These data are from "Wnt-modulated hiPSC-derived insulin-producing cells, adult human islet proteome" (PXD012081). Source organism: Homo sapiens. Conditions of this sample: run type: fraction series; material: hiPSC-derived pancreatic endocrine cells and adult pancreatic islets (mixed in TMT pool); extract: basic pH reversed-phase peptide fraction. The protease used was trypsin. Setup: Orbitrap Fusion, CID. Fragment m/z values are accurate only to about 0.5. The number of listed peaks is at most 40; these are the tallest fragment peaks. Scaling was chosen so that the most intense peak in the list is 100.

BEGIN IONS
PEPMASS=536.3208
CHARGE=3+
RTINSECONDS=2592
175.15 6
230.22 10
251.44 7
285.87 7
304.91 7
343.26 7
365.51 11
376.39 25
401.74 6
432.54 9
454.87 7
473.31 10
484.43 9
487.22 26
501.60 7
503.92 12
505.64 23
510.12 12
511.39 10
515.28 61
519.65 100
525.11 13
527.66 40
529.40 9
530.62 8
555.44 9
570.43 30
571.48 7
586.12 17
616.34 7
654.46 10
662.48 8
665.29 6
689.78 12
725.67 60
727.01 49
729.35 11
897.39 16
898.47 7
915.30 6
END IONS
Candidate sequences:
1) (+229.16)-AARPPWEPPK(+229.16) (0.90)
Modified residues: a TMT 6/10/11-plex tag on the N-terminus and a TMT 6/10/11-plex tag on K10
Formula: C70[13C]8H121N17[15N]2O17
Precursor error: +0.5 ppm
Intensity explained: 29%
Bonds covered: 4 of 9
From protein: Ribonuclease 3 (DROSHA, Q9NRR4)
Protein positions: 461-470
Organism: Homo sapiens
Observed mass: 1605.941 Da
Residues whose order the peaks leave open: A1-W6
Ion assignments: y3^2 285.87, y1 376.39, b6^2 454.87, y2 473.31, b3-17 511.39, b7^2 519.65, y3 570.43, y3 iso1 571.48, b9^2 616.34